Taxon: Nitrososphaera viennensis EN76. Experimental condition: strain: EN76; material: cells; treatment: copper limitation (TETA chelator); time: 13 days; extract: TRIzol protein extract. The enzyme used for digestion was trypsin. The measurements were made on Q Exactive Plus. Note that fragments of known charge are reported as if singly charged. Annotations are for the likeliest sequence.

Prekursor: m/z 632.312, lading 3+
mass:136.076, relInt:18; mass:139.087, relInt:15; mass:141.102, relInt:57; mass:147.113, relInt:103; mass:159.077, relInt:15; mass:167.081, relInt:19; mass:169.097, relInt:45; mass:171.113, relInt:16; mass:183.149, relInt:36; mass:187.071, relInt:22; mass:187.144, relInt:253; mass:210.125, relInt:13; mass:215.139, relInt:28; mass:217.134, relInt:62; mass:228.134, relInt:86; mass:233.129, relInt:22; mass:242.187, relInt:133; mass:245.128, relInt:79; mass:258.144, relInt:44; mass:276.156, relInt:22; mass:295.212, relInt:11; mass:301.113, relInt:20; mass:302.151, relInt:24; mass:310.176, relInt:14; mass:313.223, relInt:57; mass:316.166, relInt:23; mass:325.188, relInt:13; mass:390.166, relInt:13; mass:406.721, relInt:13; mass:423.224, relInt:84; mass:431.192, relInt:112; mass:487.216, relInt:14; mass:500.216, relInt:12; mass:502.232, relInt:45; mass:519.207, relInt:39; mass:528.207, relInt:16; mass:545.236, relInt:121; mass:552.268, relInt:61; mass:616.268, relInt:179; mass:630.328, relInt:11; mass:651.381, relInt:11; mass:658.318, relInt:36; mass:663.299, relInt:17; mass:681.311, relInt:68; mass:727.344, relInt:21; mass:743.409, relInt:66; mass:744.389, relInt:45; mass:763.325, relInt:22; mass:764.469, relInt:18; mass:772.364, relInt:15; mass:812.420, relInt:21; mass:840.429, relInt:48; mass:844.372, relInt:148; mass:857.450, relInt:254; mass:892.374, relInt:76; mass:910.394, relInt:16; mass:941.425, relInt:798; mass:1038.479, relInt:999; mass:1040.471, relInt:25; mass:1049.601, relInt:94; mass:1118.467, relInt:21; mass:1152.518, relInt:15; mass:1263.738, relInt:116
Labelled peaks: 147.113 y1 +K | 276.156 y2 +E | 423.224 y3 +F | 552.268 y4 +E | 681.311 y5 +E | 844.372 y6 +Y | 941.425 y7 +P | 1038.479 y8 +P | 1152.518 y9 +N | 242.187 b2 +IK | 313.223 b3 +A | 743.409 b7 | 857.450 b8 +N | 258.144 y2-H2O | 663.299 y5-H2O | 295.212 b3-H2O | 840.429 b8-NH3 | 141.102 internal AP-CO | 159.077 internal GE-CO | 169.097 internal AP | 187.071 internal GE | 217.134 internal PF-CO | 245.128 internal PF | 301.113 internal GEN | 302.151 internal PFG | 316.166 internal APF | 390.166 internal PYE | 431.192 internal PFGE | 487.216 internal PPYE | 519.207 internal PYEE | 545.236 internal PFGEN | 763.325 internal PPYEEF | 136.076 imm. Y
Candidates, best first:
- IKAPFGENPPYEEFEK, probability 0.99
Modified residues: none | Formula: C89H127N19O27 | Monoisotopic mass: 1893.9149 Da | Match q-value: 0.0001 | Source protein: Uncharacterized aminotransferase OR putativesoluble hydrogenase, small subunit (NVIE_011960, A0A060HFQ8) | Protein's organism: Nitrososphaera viennensis | Stretches of unproven order: I1-K2, P4-E7